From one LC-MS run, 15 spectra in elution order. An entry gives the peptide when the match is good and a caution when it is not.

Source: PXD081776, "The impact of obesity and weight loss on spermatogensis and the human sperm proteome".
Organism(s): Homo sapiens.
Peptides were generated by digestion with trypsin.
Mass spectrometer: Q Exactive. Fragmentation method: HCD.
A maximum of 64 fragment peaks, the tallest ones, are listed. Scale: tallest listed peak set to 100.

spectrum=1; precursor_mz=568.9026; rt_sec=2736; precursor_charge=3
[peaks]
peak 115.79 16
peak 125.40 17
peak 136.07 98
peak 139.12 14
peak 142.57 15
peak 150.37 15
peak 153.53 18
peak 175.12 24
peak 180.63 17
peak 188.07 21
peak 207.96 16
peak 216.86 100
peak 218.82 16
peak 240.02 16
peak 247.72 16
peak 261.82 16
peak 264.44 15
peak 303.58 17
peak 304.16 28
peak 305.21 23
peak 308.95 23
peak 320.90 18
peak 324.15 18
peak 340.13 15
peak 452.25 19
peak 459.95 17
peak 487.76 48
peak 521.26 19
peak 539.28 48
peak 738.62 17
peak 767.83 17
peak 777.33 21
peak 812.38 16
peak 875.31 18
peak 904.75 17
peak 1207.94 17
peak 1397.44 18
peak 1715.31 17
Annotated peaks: 175.12 [y1 +R]; 304.16 [y2 +E]; 875.31 [y7]; 452.25 [b1 +[TMTpro]-M[Oxidation]]; 539.28 [b2 +S]; 777.33 [y7-H3PO4]; 521.26 [b2-H2O]; 812.38 [b4-H2O]; 136.07 [Y immonium]; 305.21 [intact tag]
Best candidate: [TMTpro]-M[Oxidation]SYQSSS[Phospho]TEER
Confidence: toss-up, 40%
Runners-up: [TMTpro]-M[Oxidation]SYQSS[Phospho]STEER [long shot, 25%]; [TMTpro]-M[Oxidation]SYQSSST[Phospho]EER [long shot, 20%]; [TMTpro]-M[Oxidation]SYQS[Phospho]SSTEER [long shot, 15%]
The peaks do not settle the modification site.
Source protein: Semenogelin-2 (SEMG2, Q02383)

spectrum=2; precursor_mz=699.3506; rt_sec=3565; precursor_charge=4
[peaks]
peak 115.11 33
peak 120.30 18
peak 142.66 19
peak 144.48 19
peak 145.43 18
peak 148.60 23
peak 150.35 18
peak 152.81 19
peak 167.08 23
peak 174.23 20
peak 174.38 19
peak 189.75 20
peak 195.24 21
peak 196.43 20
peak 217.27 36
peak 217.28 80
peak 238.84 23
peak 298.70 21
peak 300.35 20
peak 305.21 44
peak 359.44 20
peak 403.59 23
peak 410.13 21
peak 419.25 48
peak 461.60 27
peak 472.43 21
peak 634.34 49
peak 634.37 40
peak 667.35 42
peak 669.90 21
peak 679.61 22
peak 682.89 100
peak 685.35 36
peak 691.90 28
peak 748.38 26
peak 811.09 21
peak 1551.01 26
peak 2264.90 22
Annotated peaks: 419.25 [b1 +[TMTpro]-N]; 634.34 [b3 +TN]; 748.38 [b4 +N]; 667.35 [y6-H3PO4]; 634.37 [y9-H3PO4^2]; 682.89 [y10-H3PO4^2]
Best candidate: [TMTpro]-NTNNNQSPSAPPAK[TMTpro]PPS[Phospho]TQR
Confidence: toss-up, 40%
Runners-up: [TMTpro]-NTNNNQSPSAPPAK[TMTpro]PPST[Phospho]QR [long shot, 35%]; [TMTpro]-NTNNNQS[Phospho]PSAPPAK[TMTpro]PPSTQR [long shot, 10%]
The peaks do not settle the modification site.
Source protein: A-kinase anchor protein 4 (AKAP4, Q5JQC9)

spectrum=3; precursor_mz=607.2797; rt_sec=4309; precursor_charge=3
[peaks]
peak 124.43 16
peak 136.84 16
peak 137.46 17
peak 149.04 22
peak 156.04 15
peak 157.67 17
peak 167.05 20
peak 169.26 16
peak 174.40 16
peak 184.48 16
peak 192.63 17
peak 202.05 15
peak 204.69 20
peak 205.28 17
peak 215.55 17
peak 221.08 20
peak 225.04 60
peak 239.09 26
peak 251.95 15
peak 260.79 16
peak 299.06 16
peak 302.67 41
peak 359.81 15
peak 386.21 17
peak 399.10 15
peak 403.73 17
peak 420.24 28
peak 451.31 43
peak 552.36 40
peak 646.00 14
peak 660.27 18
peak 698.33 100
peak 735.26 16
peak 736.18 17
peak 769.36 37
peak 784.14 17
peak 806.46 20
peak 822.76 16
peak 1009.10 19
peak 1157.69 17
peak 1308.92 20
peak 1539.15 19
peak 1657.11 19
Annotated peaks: 451.31 [y1 +K[TMTpro]]; 552.36 [y2 +T]; 420.24 [b1 +[TMTpro]-D]; 698.33 [b3 +YD]; 769.36 [b4 +A]; 806.46 [y5-H3PO4]; 403.73 [y5-H3PO4^2]
Best candidate: [TMTpro]-DYDAM[Oxidation]GS[Phospho]QTK[TMTpro]
Confidence: near certain, 99%
Runners-up: none in contention
Precursor mass error: -10.1 ppm
Matched intensity: 29%
Source protein: RuvB-like 2 (RUVBL2, Q9Y230)
Residues the ladder does not order: Y2-D3, M5-Q8

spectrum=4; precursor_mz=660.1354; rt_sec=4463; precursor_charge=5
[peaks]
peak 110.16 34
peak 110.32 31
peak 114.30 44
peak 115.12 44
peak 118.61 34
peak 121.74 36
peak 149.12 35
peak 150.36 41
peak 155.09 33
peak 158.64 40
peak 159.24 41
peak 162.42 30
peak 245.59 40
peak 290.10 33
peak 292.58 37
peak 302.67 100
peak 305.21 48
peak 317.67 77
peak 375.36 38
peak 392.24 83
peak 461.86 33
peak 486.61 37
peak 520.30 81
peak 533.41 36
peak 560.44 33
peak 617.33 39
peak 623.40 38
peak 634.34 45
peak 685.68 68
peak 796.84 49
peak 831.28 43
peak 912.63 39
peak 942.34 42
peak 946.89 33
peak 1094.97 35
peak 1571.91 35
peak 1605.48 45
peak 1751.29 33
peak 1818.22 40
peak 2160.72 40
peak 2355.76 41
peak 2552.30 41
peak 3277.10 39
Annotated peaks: 486.61 [y7^3]; 392.24 [b1 +[TMTpro]-S]; 520.30 [b2 +Q]; 634.34 [b3 +N]; 617.33 [b3-NH3]
Best candidate: [TMTpro]-SQNQVT[Phospho]IPSQDQEHGHK[TMTpro]ENK[TMTpro]
Confidence: toss-up, 55%
Runners-up: none in contention

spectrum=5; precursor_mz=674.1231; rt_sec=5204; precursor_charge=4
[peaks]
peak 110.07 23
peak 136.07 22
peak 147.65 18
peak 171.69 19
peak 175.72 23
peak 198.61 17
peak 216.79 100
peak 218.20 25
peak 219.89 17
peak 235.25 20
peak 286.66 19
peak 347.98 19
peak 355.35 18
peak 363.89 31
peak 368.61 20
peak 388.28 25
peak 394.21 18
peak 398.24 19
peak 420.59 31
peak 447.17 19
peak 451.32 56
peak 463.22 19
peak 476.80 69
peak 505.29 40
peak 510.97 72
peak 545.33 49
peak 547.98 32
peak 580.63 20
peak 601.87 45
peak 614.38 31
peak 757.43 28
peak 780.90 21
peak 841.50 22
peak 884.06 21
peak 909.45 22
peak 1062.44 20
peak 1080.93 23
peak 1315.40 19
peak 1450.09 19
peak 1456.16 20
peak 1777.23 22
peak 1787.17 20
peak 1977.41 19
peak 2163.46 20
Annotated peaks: 451.32 [y1 +K[TMTpro]]; 614.38 [y2 +Y]; 841.50 [y4 +LN]; 476.80 [b3^2 +[TMTpro]-SK[TMTpro]Q]; 545.33 [b4^2 +H]; 363.89 [b4^3]; 601.87 [b5^2 +L]; 420.59 [b6^3 +G]; 580.63 [b10^3]; 757.43 [b9-H3PO4^2]; 110.07 [H immonium]; 136.07 [Y immonium]
Best candidate: [TMTpro]-SK[TMTpro]QHLGGS[Phospho]QQLLNYK[TMTpro]
Confidence: near certain, 99%
Runners-up: none in contention
Precursor mass error: -9.3 ppm
Matched intensity: 35%
Source protein: Semenogelin-2 (SEMG2, Q02383)
Residues the ladder does not order: S1-Q3, G7-Q10, L12-N13

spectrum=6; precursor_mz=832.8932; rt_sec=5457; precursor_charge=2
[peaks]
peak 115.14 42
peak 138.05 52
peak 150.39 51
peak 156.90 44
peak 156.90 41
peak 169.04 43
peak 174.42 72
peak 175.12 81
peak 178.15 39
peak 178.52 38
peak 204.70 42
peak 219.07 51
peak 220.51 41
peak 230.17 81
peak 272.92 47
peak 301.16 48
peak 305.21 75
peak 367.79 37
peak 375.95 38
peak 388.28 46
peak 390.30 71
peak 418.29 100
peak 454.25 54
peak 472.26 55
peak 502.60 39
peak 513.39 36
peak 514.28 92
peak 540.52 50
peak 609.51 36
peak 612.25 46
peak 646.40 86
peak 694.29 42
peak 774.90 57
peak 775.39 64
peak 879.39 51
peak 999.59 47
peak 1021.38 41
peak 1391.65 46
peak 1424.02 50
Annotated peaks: 175.12 [y1 +R]; 612.25 [y5]; 418.29 [b1 +[TMTpro]-L]; 646.40 [b3 +LD]; 301.16 [y3-H3PO4]; 514.28 [y5-H3PO4]; 390.30 [a1]
Best candidate: [TMTpro]-LLDYEDGRGS[Phospho]R
Confidence: near certain, 99%
Runners-up: none in contention
Precursor mass error: -10.4 ppm
Matched intensity: 25%
Source protein: Testis-expressed basic protein 1 (TSBP1, Q5SRN2)
Residues the ladder does not order: L2-D3, Y4-D6, G7-S10

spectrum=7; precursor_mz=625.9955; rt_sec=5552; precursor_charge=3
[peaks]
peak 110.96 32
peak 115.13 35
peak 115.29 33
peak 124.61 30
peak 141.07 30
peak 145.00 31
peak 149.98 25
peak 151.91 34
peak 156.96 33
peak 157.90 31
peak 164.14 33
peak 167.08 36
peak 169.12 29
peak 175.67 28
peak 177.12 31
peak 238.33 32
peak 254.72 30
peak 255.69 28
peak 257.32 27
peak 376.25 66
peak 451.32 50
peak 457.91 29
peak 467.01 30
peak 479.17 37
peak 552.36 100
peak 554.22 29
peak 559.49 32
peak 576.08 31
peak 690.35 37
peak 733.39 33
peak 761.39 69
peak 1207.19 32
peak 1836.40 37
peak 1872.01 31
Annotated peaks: 451.32 [y1 +K[TMTpro]]; 552.36 [y2 +T]; 376.25 [b1 +[TMTpro]-A]; 690.35 [b4 +PC[Carbamidomethyl]G]; 761.39 [b5 +A]; 733.39 [a5]
Best candidate: [TMTpro]-APC[Carbamidomethyl]GAPSVT[Phospho]VTK[TMTpro]
Confidence: toss-up, 60%
Runners-up: [TMTpro]-APC[Carbamidomethyl]GAPS[Phospho]VTVTK[TMTpro] [long shot, 25%]
The peaks do not settle the modification site.
Source protein: Outer dense fiber protein 2 (ODF2, Q5BJF6)

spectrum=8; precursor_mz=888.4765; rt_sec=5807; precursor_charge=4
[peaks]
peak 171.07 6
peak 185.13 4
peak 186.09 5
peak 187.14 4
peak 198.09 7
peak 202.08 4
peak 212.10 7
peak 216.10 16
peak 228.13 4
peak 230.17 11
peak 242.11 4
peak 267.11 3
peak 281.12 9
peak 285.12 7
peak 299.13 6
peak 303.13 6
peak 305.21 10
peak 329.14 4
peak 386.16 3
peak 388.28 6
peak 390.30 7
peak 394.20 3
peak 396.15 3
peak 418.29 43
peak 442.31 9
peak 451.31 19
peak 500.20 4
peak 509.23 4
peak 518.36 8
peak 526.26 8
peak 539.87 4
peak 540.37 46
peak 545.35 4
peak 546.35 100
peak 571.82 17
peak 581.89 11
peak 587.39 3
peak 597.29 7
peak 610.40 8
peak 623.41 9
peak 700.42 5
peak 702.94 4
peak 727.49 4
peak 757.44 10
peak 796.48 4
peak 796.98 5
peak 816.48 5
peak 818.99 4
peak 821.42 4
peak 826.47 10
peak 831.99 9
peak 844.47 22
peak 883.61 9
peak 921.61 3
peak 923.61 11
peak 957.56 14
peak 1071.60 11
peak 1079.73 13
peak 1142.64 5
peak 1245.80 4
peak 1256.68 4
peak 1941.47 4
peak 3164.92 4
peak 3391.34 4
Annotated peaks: 451.31 [y1 +K[TMTpro]]; 883.61 [y2 +K[TMTpro]]; 442.31 [y2^2]; 1079.73 [y4 +PV]; 540.37 [y4^2]; 418.29 [b1 +[TMTpro]-L]; 546.35 [b2 +Q]; 700.42 [b4 +PG]; 757.44 [b5 +G]; 844.47 [b6 +S]; 957.56 [b7 +L]; 1071.60 [b8 +N]; 1142.64 [b9 +A]; 1256.68 [b10 +N]; 581.89 [y5-H3PO4^2]; 826.47 [b6-H2O]; 390.30 [a1]; 518.36 [a2]; 816.48 [a6]; 185.13 [int IA]; 186.09 [int NA]; 198.09 [int NT-H2O]; 202.08 [int SN]; 212.10 [int PGG]; 216.10 [int NT]; 228.13 [int LN]; 285.12 [int NTS-H2O]; 299.13 [int PGGS]; 303.13 [int NTS]; 526.26 [int PGGSLN]; 305.21 [intact tag]
Best candidate: [TMTpro]-LQPGGSLNANTSNTIASTSATT[Phospho]PVK[TMTpro]K[TMTpro]
Confidence: toss-up, 60%
Runners-up: [TMTpro]-LQPGGSLNANTS[Phospho]NTIASTSATTPVK[TMTpro]K[TMTpro] [long shot, 15%]; [TMTpro]-LQPGGSLNANT[Phospho]SNTIASTSATTPVK[TMTpro]K[TMTpro] [long shot, 10%]; [TMTpro]-LQPGGSLNANTSNT[Phospho]IASTSATTPVK[TMTpro]K[TMTpro] [long shot, 10%]
The peaks do not settle the modification site.
Source protein: Sciellin (SCEL, O95171)

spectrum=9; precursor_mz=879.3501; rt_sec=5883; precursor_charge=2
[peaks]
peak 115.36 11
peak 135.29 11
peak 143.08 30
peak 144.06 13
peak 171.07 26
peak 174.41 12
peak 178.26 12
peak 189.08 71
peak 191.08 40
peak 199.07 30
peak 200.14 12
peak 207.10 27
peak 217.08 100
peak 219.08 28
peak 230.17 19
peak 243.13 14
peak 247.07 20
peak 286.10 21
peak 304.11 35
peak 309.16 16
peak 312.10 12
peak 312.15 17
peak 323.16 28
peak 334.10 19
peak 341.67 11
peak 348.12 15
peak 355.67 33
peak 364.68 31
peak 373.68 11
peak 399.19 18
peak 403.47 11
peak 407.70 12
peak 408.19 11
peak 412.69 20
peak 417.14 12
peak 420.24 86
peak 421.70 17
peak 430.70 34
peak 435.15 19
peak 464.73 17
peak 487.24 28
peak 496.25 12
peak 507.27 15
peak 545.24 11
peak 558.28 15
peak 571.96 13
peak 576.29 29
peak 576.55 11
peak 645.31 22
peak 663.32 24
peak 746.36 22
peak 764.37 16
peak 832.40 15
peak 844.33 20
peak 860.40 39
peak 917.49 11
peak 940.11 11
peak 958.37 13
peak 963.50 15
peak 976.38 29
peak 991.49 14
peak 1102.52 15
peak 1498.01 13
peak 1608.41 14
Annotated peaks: 207.10 [y2 +TS]; 420.24 [b1 +[TMTpro]-D]; 507.27 [b2 +S]; 976.38 [b6]; 189.08 [y2-H2O]; 304.11 [y3-H2O]; 435.15 [y4-H2O]; 576.29 [b3-H3PO4]; 663.32 [b4-H3PO4]; 764.37 [b5-H3PO4]; 844.33 [b5-H2O]; 958.37 [b6-H2O]; 991.49 [b7-H3PO4]; 348.12 [int ESM]
Best candidate: [TMTpro]-DSS[Phospho]STNLESMDTS
Confidence: likely, 70%
Runners-up: [TMTpro]-DSSS[Phospho]TNLESMDTS [long shot, 25%]
The peaks do not settle the modification site.
Source protein: Cullin-associated NEDD8-dissociated protein 1 (CAND1, Q86VP6)

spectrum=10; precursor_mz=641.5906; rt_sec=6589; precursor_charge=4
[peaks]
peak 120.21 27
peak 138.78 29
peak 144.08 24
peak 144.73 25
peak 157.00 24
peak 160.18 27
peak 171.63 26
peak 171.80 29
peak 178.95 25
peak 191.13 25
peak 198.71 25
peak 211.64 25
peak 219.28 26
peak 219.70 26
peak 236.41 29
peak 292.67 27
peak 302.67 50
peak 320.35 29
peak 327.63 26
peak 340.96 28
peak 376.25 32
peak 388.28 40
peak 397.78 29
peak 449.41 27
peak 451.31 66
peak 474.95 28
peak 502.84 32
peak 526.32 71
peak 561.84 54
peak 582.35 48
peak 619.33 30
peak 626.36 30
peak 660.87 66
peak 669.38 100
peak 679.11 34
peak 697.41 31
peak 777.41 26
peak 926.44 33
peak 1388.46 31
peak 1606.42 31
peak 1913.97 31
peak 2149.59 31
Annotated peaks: 451.31 [y1 +K[TMTpro]]; 582.35 [y2 +M]; 669.38 [y3 +S]; 376.25 [b1 +[TMTpro]-A]; 619.33 [b3 +QD]; 526.32 [b4^2 +K[TMTpro]]; 561.84 [b5^2 +A]; 626.36 [b6^2 +E]; 660.87 [b7-H3PO4^2]
Best candidate: [TMTpro]-AQDK[TMTpro]AES[Phospho]YSLISMK[TMTpro]
Confidence: very likely, 85%
Runners-up: [TMTpro]-AQDK[TMTpro]AESY[Phospho]SLISMK[TMTpro] [long shot, 5%]; [TMTpro]-AQDK[TMTpro]AESYS[Phospho]LISMK[TMTpro] [long shot, 5%]
The peaks do not settle the modification site.
Precursor mass error: -9.9 ppm
Matched intensity: 34%
Source protein: A-kinase anchor protein 3 (AKAP3, O75969)
Residues the ladder does not order: Q2-D3, S7-I11

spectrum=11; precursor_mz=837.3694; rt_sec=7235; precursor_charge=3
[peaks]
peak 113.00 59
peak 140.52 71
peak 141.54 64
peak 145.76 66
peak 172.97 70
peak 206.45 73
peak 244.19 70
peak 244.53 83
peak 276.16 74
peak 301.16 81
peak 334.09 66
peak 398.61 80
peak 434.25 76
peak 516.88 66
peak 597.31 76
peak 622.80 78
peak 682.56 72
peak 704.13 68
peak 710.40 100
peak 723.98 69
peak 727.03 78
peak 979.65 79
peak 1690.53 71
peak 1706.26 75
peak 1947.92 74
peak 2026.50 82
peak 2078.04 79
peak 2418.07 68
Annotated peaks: 434.25 [b1 +[TMTpro]-E]; 597.31 [b2 +Y]; 710.40 [b3 +I]
Best candidate: [TMTpro]-EYIPGQPPLSQSSDS[Phospho]S[Phospho]PTR
Confidence: long shot, 10%
Runners-up: [TMTpro]-EYIPGQPPLSQSS[Phospho]DSS[Phospho]PTR [long shot, 10%]; [TMTpro]-EYIPGQPPLSQS[Phospho]SDSS[Phospho]PTR [long shot, 10%]; [TMTpro]-EYIPGQPPLSQSSDSS[Phospho]PT[Phospho]R [long shot, 5%]
The peaks do not settle the modification site.

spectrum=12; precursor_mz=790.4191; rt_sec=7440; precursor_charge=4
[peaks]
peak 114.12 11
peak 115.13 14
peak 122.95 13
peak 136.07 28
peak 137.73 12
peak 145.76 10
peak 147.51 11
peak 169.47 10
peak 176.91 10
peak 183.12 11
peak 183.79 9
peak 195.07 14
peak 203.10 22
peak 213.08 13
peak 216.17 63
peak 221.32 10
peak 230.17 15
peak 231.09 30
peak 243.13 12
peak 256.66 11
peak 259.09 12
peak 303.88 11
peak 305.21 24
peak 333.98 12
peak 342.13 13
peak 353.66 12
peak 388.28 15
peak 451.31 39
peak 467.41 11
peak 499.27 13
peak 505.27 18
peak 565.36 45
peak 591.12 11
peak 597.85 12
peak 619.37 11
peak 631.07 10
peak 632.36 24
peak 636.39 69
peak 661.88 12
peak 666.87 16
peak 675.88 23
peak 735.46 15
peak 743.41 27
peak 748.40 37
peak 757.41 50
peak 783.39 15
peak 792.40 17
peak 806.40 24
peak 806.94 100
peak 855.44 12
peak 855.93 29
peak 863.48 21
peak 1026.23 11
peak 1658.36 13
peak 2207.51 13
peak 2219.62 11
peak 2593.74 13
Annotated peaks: 451.31 [y1 +K[TMTpro]]; 565.36 [y2 +N]; 636.39 [y3 +A]; 735.46 [y4 +V]; 597.85 [b6^2]; 806.40 [b9^2 +S[Phospho]SY]; 855.93 [b10^2 +V]; 619.37 [y3-NH3]; 632.36 [b7-H3PO4^2]; 675.88 [b8-H3PO4^2]; 757.41 [b9-H3PO4^2]; 806.94 [b10-H3PO4^2]; 863.48 [b11-H3PO4^2]; 203.10 [int TE-CO]; 213.08 [int TE-H2O]; 231.09 [int TE]; 243.13 [int EL]; 259.09 [int EE]; 136.07 [Y immonium]; 305.21 [intact tag]
Best candidate: [TMTpro]-K[TMTpro]QGGSQS[Phospho]SYVLQTEELVANK[TMTpro]
Confidence: very likely, 85%
Runners-up: [TMTpro]-K[TMTpro]QGGS[Phospho]QSSYVLQTEELVANK[TMTpro] [long shot, 10%]; [TMTpro]-K[TMTpro]QGGSQSS[Phospho]YVLQTEELVANK[TMTpro] [long shot, 5%]
The peaks do not settle the modification site.
Precursor mass error: -11.7 ppm
Matched intensity: 52%
Source protein: Semenogelin-1 (SEMG1, P04279)
Residues the ladder does not order: K1-Q6, S7-Y9, L11-L16

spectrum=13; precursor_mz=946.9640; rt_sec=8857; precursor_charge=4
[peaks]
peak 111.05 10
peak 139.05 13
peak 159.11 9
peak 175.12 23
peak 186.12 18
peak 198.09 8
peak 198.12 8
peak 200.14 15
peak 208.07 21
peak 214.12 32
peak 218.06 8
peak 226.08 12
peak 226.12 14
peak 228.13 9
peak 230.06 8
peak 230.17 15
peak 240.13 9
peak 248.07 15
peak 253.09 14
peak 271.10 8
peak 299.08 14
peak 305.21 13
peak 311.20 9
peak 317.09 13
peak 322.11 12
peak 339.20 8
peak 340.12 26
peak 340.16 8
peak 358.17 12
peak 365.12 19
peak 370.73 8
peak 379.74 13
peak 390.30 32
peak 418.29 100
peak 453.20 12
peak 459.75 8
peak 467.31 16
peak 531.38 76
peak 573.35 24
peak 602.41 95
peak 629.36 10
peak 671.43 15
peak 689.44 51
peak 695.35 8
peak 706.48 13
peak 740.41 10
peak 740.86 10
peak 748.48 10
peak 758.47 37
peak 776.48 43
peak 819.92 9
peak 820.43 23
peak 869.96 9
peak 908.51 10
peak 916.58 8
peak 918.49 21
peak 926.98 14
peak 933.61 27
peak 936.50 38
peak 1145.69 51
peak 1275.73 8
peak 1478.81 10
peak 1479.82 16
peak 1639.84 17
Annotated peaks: 175.12 [y1 +R]; 706.48 [y3 +K[TMTpro]V]; 933.61 [y5 +QV]; 467.31 [y5^2]; 1145.69 [y7 +PD]; 573.35 [y7^2]; 1478.81 [y10 +GFE]; 819.92 [y11^2 +C[Carbamidomethyl]]; 418.29 [b1 +[TMTpro]-I]; 531.38 [b2 +L]; 602.41 [b3 +A]; 689.44 [b4 +S]; 776.48 [b5 +S]; 936.50 [b6 +C[Carbamidomethyl]]; 916.58 [y5-NH3]; 671.43 [b4-H2O]; 758.47 [b5-H2O]; 918.49 [b6-H2O]; 390.30 [a1]; 748.48 [a5]; 908.51 [a6]; 186.12 [int VN-CO]; 200.14 [int NI-CO]; 214.12 [int VN]; 218.06 [int C[Carbamidomethyl]G]; 228.13 [int NI]; 230.06 [int SC[Carbamidomethyl]-H2O]; 248.07 [int SC[Carbamidomethyl]]; 365.12 [int C[Carbamidomethyl]GF]; 305.21 [intact tag]; 1479.82 [y10+i]
Best candidate: [TMTpro]-ILASSC[Carbamidomethyl]C[Carbamidomethyl]SSNILGS[Phospho]VNVC[Carbamidomethyl]GFEPDQVK[TMTpro]VR
Confidence: long shot, 30%
Runners-up: [TMTpro]-ILASSC[Carbamidomethyl]C[Carbamidomethyl]SS[Phospho]NILGSVNVC[Carbamidomethyl]GFEPDQVK[TMTpro]VR [long shot, 30%]; [TMTpro]-ILASSC[Carbamidomethyl]C[Carbamidomethyl]S[Phospho]SNILGSVNVC[Carbamidomethyl]GFEPDQVK[TMTpro]VR [long shot, 25%]
The peaks do not settle the modification site.
Source protein: Outer dense fiber protein 1 (ODF1, Q14990)

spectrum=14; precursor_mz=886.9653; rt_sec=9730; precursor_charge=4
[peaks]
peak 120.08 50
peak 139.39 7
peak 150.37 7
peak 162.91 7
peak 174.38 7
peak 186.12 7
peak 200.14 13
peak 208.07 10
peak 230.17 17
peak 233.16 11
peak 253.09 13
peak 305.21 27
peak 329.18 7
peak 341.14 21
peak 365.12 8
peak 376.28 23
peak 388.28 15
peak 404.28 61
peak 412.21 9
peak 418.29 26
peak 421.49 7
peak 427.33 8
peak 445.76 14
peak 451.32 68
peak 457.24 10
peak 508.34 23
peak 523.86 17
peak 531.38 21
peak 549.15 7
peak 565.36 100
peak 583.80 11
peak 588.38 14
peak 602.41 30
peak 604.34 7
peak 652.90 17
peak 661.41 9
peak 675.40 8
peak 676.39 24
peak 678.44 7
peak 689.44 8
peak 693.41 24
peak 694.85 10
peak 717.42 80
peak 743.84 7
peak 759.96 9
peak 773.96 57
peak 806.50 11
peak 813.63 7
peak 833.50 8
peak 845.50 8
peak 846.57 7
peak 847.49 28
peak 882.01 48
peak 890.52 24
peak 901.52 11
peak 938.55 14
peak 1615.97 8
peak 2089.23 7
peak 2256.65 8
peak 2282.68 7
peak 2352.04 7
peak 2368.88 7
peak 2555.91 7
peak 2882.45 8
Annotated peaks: 451.32 [y1 +K[TMTpro]]; 508.34 [y2 +G]; 565.36 [y3 +G]; 693.41 [y4 +Q]; 806.50 [y5 +L]; 404.28 [b1 +[TMTpro]-V]; 523.86 [b4^2 +PLK[TMTpro]]; 588.38 [b5^2 +E]; 652.90 [b6^2 +E]; 717.42 [b7^2 +E]; 773.96 [b8^2 +I]; 847.49 [b9^2 +F]; 675.40 [y4-H2O]; 676.39 [y4-NH3]; 882.01 [b10-H3PO4^2]; 938.55 [b11-H3PO4^2]; 376.28 [a1]; 329.18 [int TNL]; 457.24 [int TNLQ]; 901.52 [int PLK[TMTpro]EE]; 120.08 [F immonium]; 305.21 [intact tag]
Best candidate: [TMTpro]-VPLK[TMTpro]EEEIFS[Phospho]LFNSSDTNLQGGK[TMTpro]
Confidence: very likely, 95%
Runners-up: none in contention
Precursor mass error: -10.2 ppm
Matched intensity: 62%
Source protein: Testis anion transporter 1 (SLC26A8, Q96RN1)
Residues the ladder does not order: P2-K4, S10-N18

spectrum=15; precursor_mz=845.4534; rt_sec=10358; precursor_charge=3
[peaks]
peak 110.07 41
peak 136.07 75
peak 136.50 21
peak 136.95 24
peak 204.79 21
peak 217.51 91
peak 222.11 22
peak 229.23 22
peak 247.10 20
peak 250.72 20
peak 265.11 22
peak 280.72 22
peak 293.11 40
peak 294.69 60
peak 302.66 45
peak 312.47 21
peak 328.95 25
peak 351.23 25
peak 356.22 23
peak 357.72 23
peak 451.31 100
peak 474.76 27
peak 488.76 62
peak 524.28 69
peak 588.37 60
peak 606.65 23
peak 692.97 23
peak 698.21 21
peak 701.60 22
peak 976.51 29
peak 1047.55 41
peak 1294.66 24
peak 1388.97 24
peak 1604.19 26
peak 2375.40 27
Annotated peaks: 451.31 [y1 +K[TMTpro]]; 588.37 [y2 +H]; 294.69 [y2^2]; 351.23 [y3^2 +L]; 976.51 [b7-H3PO4]; 1047.55 [b8-H3PO4]; 110.07 [H immonium]; 136.07 [Y immonium]
Best candidate: [TMTpro]-T[Phospho]LSTTGEALYEILGLHK[TMTpro]
Confidence: long shot, 35%
Runners-up: [TMTpro]-TLS[Phospho]TTGEALYEILGLHK[TMTpro] [long shot, 25%]; [TMTpro]-TLST[Phospho]TGEALYEILGLHK[TMTpro] [long shot, 15%]; [TMTpro]-TLSTT[Phospho]GEALYEILGLHK[TMTpro] [long shot, 10%]
The peaks do not settle the modification site.
Source protein: DnaJ homolog subfamily C member 5B (DNAJC5B, Q9UF47)